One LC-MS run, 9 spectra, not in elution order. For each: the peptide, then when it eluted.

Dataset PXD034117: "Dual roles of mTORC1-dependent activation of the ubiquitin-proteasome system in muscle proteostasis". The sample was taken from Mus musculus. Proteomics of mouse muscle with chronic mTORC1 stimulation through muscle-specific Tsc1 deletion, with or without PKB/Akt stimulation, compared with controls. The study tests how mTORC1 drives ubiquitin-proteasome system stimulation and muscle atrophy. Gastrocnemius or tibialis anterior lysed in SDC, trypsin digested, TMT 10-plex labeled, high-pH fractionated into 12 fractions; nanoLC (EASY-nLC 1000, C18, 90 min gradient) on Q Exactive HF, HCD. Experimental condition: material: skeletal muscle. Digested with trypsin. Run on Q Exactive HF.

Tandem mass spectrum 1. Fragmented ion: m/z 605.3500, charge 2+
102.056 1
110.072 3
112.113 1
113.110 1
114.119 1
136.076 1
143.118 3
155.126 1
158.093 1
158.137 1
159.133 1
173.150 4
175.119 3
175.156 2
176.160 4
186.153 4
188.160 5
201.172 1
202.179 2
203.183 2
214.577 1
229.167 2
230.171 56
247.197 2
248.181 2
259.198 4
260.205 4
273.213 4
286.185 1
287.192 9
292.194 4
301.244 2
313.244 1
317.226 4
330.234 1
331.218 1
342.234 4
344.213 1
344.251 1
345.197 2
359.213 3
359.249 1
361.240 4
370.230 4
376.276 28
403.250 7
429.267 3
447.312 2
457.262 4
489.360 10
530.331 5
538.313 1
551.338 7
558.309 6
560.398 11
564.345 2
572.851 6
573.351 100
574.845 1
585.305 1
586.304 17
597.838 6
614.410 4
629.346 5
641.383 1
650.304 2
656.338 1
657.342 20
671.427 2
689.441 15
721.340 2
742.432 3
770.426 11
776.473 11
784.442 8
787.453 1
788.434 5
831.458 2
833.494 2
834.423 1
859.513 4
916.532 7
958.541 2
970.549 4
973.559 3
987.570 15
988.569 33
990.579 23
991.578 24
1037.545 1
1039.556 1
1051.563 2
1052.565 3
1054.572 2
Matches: {"[TMT6plex]-GM[Oxidation]SEALK[TMT6plex]": 0.99}
Labelled peaks:
102.06,Imm-E
230.17,intact tag
259.20,a1+
287.19,b1+
359.25,y1-NH3+
370.23,b2-CH4SO+
376.28,y1+
457.26,b3-CH4SO+
489.36,y2+
560.40,y3+
573.35,prec-CH4SO++
586.30,b4-CH4SO+
650.30,b4+
657.34,b5-CH4SO+
671.43,y4-H2O+
689.44,y4+
721.34,b5+
770.43,b6-CH4SO+
776.47,y5+
834.42,b6+
859.51,y6-CH4SO+
Retention time: 24.6 min

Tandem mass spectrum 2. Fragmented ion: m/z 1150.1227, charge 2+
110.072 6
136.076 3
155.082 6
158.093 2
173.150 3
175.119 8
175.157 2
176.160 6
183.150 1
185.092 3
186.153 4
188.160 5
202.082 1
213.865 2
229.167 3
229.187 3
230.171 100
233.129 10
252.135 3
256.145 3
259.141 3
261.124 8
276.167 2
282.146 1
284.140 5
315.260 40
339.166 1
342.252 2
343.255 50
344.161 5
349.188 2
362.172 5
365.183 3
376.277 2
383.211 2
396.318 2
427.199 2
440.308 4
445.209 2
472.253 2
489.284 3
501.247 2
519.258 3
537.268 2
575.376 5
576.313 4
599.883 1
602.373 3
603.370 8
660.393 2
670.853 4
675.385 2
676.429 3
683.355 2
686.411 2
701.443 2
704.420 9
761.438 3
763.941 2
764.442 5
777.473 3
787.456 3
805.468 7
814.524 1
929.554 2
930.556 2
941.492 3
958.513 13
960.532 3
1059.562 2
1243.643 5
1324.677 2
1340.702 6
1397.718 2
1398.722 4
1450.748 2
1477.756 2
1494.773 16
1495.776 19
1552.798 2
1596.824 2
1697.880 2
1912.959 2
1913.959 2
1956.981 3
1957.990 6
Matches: {"[TMT6plex]-LPYTTPGPPSTPWVSNVTR": 0.99}
Labelled peaks:
136.08,Imm-Y
155.08,internal PG
158.09,y1-NH3+
175.12,y1+
185.09,internal PS
202.08,internal SN
230.17,intact tag
233.13,internal PY-CO
252.14,internal PGP
256.15,internal PW-CO
259.14,y2-NH3+
261.12,internal PY
276.17,y2+
282.15,internal PPS
284.14,internal PW
315.26,a1+
339.17,internal GPPS
343.26,b1+
344.16,internal PYT-H2O
349.19,internal PGPP
362.17,internal PYT
383.21,internal PWV
440.31,b2+
472.25,y4-NH3+
489.28,y4+
537.27,internal PGPPST
575.38,a3+
576.31,y5+
603.37,b3+
670.85,y12++
675.39,y6+
676.43,a4+
683.36,internal PWVSNV
686.41,b4-H2O+
704.42,b4+
777.47,a5+
787.46,b5-H2O+
805.47,b5+
941.49,y8-NH3+
958.51,y8+
1059.56,y9+
1243.64,y11+
1340.70,y12+
1397.72,y13+
1477.76,y14-NH3+
1494.77,y14+
1495.78,y14+ isotope
1956.98,y18+
1957.99,y18+ isotope
Retention time: 73.8 min

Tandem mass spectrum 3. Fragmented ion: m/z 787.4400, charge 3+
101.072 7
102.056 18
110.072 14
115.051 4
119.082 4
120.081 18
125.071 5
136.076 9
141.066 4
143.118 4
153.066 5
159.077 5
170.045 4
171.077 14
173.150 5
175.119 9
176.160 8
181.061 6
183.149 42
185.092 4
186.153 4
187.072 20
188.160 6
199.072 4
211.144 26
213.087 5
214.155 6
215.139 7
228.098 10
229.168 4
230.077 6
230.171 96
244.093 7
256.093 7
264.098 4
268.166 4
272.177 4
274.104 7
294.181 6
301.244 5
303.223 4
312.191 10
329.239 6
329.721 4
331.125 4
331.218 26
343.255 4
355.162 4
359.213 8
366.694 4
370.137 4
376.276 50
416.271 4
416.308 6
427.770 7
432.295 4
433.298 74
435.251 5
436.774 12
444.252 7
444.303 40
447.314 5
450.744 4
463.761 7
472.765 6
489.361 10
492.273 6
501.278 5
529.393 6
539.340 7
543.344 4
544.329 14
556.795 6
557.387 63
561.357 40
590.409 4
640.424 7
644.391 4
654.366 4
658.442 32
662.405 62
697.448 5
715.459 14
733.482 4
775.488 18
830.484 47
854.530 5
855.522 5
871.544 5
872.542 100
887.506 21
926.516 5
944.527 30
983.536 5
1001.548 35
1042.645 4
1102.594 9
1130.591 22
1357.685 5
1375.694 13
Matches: {"[TMT6plex]-TLLTGDGGGESTGLPLTQGK[TMT6plex]": 0.90}
Labelled peaks:
101.07,Imm-Q
102.06,Imm-E
115.05,internal GG
141.07,internal TG-H2O
159.08,internal TG
183.15,internal LP-CO
187.07,internal GE
211.14,internal LP
215.14,internal LT
230.08,internal GDG
230.17,intact tag
244.09,internal GGE
256.09,internal TGD-H2O
268.17,internal GLP
274.10,internal TGD
294.18,internal PLT-H2O
303.22,a1+
312.19,internal PLT
331.13,internal TGDG
331.22,b1+
376.28,y1+
416.27,y2-NH3+
416.31,a2+
427.77,y6-H2O++
433.30,y2+
436.77,y6++
444.30,b2+
529.39,a3+
543.34,y3-H2O+
544.33,y3-NH3+
557.39,b3+
561.36,y3+
640.42,b4-H2O+
644.39,y4-H2O+
662.41,y4+
697.45,b5-H2O+
715.46,b5+
775.49,y5+
830.48,b6+
854.53,y6-H2O+
855.52,y6-NH3+
872.54,y6+
887.51,b7+
926.52,b8-H2O+
944.53,b8+
983.54,b9-H2O+
1001.55,b9+
1042.65,y8+
1102.59,a10+
1130.59,b10+
1357.69,b13-H2O+
1375.69,b13+
Retention time: 66.2 min

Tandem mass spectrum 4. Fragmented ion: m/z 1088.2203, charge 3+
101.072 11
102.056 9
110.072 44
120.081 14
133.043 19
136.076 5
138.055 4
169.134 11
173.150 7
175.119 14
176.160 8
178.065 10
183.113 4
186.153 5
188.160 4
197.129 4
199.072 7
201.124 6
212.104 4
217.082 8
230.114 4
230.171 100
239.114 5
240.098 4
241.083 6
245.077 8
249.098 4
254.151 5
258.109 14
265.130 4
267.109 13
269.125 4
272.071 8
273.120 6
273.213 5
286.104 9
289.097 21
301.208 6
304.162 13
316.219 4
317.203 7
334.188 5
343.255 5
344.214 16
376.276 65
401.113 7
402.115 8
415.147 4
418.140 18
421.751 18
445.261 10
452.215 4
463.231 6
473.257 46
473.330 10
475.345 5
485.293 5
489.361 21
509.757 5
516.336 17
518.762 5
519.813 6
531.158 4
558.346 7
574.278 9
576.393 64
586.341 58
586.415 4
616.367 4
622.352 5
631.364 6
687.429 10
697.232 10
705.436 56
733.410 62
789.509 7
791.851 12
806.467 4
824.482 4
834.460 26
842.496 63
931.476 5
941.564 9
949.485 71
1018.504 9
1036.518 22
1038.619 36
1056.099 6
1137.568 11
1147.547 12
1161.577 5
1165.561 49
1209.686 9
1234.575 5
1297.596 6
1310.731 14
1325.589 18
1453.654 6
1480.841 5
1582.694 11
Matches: {"[TMT6plex]-NELFTDSEC[Carbamidomethyl]QEISAVTGNPVHESLK[TMT6plex]": 0.99}
Labelled peaks:
101.07,Imm-Q
102.06,Imm-E
110.07,Imm-H
120.08,Imm-F
133.04,Imm-C(cam)
169.13,internal PV-CO
183.11,internal IS-H2O
197.13,internal PV
199.07,internal TD-H2O
201.12,internal IS
212.10,internal NP
217.08,internal TD
230.11,internal QE-CO
230.17,intact tag
239.11,internal HE-CO
240.10,internal QE-H2O
249.10,internal HE-H2O
258.11,internal QE
267.11,internal HE
269.13,internal GNP
273.12,internal TGN
289.10,internal C[Carbamidomethyl]Q
316.22,a1+
334.19,internal PVH
344.21,b1+
376.28,y1+
418.14,internal EC[Carbamidomethyl]Q
421.75,y5++
445.26,a2+
463.23,internal PVHE
473.26,b2+
489.36,y2+
519.81,y7++
558.35,a3+
576.39,y3+
586.34,b3+
687.43,y4-H2O+
705.44,y4+
733.41,b4+
806.47,a5+
824.48,y5-H2O+
834.46,b5+
842.50,y5+
931.48,b6-H2O+
941.56,y6+
949.49,b6+
1018.50,b7-H2O+
1036.52,b7+
1038.62,y7+
1137.57,a8+
1147.55,b8-H2O+
1165.56,b8+
1209.69,y9+
1297.60,a9+
1310.73,y10+
1325.59,b9+
1453.65,b10+
1480.84,y12+
1582.69,b11+
Retention time: 64.5 min

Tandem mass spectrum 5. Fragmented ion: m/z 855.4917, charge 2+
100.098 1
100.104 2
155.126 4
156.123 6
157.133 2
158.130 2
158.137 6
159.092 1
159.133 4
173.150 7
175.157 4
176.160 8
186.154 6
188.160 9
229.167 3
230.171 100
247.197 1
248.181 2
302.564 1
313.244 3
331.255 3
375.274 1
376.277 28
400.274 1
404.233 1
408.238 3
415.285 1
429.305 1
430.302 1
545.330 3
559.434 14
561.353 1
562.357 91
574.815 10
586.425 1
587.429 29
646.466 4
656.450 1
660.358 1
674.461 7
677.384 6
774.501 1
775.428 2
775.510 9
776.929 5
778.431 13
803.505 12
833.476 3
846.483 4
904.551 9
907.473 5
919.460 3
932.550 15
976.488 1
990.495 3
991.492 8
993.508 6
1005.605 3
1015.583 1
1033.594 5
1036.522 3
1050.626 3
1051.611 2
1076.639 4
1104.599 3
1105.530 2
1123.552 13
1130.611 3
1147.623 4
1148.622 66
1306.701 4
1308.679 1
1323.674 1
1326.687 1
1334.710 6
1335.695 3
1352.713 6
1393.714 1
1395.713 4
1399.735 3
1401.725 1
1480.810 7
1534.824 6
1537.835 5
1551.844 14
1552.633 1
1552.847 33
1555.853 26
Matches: {"[TMT6plex]-K[TMT6plex]SEETDWK[TMT6plex]": 0.99}
Labelled peaks:
159.09,Imm-W
230.17,intact tag
376.28,y1+
545.33,y2-NH3+
559.43,a1+
562.36,y2+
574.82,b6++
587.43,b1+
646.47,a2+
656.45,b2-H2O+
660.36,y3-NH3+
674.46,b2+
677.38,y3+
775.51,a3+
778.43,y4+
803.51,b3+
846.48,prec-H2O++
904.55,a4+
907.47,y5+
932.55,b4+
1005.61,a5+
1015.58,b5-H2O+
1033.59,b5+
1036.52,y6+
1105.53,y7-H2O+
1123.55,y7+
1130.61,b6-H2O+
1148.62,b6+
1306.70,a7+
1334.71,b7+
Retention time: 30.7 min

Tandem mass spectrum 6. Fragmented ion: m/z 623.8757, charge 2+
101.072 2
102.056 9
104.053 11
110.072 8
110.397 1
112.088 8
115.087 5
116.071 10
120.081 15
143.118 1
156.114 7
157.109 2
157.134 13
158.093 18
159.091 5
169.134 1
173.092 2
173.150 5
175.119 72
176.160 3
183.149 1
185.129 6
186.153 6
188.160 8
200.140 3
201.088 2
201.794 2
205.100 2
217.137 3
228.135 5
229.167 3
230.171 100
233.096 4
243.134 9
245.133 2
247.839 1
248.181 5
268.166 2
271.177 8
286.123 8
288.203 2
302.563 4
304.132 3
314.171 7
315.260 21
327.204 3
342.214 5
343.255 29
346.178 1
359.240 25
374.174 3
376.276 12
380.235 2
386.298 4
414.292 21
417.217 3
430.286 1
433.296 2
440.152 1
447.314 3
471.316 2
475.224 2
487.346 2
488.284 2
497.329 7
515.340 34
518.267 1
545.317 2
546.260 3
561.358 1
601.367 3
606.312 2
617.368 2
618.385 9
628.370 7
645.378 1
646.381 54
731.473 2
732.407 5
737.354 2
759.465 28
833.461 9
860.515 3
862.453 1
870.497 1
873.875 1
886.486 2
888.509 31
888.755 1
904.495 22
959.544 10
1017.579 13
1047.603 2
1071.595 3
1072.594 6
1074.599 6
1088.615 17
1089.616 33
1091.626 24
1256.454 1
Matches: {"[TMT6plex]-LATMLEALR": 0.99}
Labelled peaks:
102.06,Imm-E
104.05,Imm-M
112.09,Imm-R-NH3
157.11,y1-H2O+
157.13,internal AL-CO
158.09,y1-NH3+
173.09,internal AT
175.12,y1+
185.13,internal AL
201.09,internal EA
205.10,internal TM-CO
217.14,internal ML-CO
230.17,intact tag
233.10,internal TM
243.13,internal LE
245.13,internal ML
271.18,y2-NH3+
286.12,internal ATM-H2O
288.20,y2+
304.13,internal ATM
314.17,internal LEA
315.26,a1+
342.21,y3-NH3+
343.26,b1+
346.18,internal TML
359.24,y3+
374.17,internal MLE
386.30,a2+
414.29,b2+
417.22,internal ATML
475.22,internal TMLE
487.35,a3+
488.28,y4+
497.33,b3-H2O+
515.34,b3+
601.37,y5+
618.39,a4+
628.37,b4-H2O+
646.38,b4+
731.47,a5+
732.41,y6+
759.47,b5+
833.46,y7+
860.52,a6+
870.50,b6-H2O+
886.49,y8-H2O+
888.51,b6+
904.50,y8+
959.54,b7+
Retention time: 80.7 min

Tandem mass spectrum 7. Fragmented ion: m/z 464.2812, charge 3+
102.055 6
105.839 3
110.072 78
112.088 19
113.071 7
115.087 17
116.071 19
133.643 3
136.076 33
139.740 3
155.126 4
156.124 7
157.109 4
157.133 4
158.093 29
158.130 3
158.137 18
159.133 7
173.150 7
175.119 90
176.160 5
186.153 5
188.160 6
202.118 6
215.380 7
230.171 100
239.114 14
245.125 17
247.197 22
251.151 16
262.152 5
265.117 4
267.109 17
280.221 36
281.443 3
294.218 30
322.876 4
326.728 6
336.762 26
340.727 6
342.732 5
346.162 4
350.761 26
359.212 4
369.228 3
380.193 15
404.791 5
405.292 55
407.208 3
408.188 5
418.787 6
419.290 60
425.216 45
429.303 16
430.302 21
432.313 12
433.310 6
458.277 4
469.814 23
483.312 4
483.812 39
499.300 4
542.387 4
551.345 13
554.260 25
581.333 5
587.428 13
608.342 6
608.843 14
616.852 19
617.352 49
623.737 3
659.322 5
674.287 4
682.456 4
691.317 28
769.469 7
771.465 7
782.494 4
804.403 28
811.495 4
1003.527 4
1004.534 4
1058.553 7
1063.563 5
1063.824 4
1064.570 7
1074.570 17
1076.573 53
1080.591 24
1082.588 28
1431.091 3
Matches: {"[TMT6plex]-K[TMT6plex]LHEYSR": 0.99}
Labelled peaks:
102.06,Imm-E
110.07,Imm-H
112.09,Imm-R-NH3
136.08,Imm-Y
157.11,y1-H2O+
158.09,y1-NH3+
175.12,y1+
230.17,intact tag
245.13,y2-NH3+
262.15,y2+
294.22,b1++
346.16,y5++
350.76,b2++
380.19,internal LHE
407.21,y3-H2O+
408.19,y3-NH3+
419.29,b3++
425.22,y3+
458.28,prec-H2O+++
483.81,b4++
554.26,y4+
587.43,b1+
674.29,y5-NH3+
691.32,y5+
804.40,y6+
Retention time: 20.7 min

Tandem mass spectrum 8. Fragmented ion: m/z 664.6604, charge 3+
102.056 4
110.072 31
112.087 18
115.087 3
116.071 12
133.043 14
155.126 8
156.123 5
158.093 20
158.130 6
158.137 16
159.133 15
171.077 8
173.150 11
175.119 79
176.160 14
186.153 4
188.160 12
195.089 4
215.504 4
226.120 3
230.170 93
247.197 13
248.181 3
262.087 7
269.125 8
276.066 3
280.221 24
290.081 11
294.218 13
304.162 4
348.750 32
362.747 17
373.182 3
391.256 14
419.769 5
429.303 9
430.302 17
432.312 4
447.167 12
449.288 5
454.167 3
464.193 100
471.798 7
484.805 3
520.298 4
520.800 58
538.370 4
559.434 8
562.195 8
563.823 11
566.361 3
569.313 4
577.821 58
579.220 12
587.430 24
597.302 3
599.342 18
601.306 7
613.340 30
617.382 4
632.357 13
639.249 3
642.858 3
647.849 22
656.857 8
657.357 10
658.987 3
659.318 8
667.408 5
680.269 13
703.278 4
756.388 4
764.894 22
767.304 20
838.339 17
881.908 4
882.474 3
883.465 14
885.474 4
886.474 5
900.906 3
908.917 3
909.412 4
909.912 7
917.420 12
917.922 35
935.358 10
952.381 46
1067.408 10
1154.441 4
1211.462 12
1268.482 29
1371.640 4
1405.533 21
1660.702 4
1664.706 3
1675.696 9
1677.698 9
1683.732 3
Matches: {"[TMT6plex]-K[TMT6plex]HGGSDNASTDC[Carbamidomethyl]ER": 0.99}
Labelled peaks:
102.06,Imm-E
110.07,Imm-H
112.09,Imm-R-NH3
133.04,Imm-C(cam)
158.09,y1-NH3+
175.12,y1+
195.09,internal HG
230.17,intact tag
262.09,internal C[Carbamidomethyl]E-CO
276.07,internal DC[Carbamidomethyl]
290.08,internal C[Carbamidomethyl]E
294.22,b1++
304.16,y2+
362.75,b2++
391.26,b3++
419.77,b4++
447.17,y3-NH3+
464.19,y3+
520.80,b6++
559.43,a1+
562.20,y4-NH3+
569.31,b7-NH3++
577.82,b7++
579.22,y4+
587.43,b1+
613.34,b8++
647.85,b9-H2O++
656.86,b9++
657.36,b9++ isotope
658.99,prec-NH3+++
659.32,prec-NH3+++ isotope
680.27,y5+
703.28,y13++
764.89,b11++
767.30,y6+
838.34,y7+
935.36,y8-NH3+
952.38,y8+
1067.41,y9+
1154.44,y10+
1211.46,y11+
1268.48,y12+
1405.53,y13+
Retention time: 13.4 min

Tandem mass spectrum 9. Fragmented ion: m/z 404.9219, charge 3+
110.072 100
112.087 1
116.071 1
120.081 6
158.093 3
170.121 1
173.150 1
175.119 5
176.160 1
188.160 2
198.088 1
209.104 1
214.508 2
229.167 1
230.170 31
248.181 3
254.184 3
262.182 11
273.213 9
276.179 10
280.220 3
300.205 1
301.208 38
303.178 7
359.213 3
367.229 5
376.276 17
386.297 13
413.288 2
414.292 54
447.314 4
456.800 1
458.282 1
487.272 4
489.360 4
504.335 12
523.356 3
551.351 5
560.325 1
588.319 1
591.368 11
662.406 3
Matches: {"[TMT6plex]-ALHASGAK[TMT6plex]": 0.99}
Labelled peaks:
110.07,Imm-H
209.10,internal HA
230.17,intact tag
273.21,a1+
276.18,b3++
301.21,b1+
376.28,y1+
386.30,a2+
414.29,b2+
447.31,y2+
504.34,y3+
523.36,a3+
551.35,b3+
591.37,y4+
662.41,y5+
Retention time: 20.7 min